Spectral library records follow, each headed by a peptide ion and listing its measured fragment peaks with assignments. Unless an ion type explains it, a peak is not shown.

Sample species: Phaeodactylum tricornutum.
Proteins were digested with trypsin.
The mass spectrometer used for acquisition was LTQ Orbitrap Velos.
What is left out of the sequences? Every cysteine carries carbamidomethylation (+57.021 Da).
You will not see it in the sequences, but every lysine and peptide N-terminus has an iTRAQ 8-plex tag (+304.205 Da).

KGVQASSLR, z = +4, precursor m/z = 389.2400
129.102 10 internal GV-CO
157.096 3 internal GV
158.090 2 y_1-NH3
175.118 19 y_1
231.639 2 y_4 2+
288.203 4 y_2
305.209 10 tag ion
322.178 11 y_6-H2O 2+
369.256 42 b_1 2+
375.234 8 y_3
397.766 100 b_2 2+
447.301 54 b_3 2+
462.266 27 y_4
511.331 17 b_4 2+
515.294 5 y_5-H2O
533.303 45 y_5
546.852 2 b_5 2+
643.357 5 y_6-H2O
644.335 21 y_6-NH3
661.360 21 y_6
Reliability: 0.90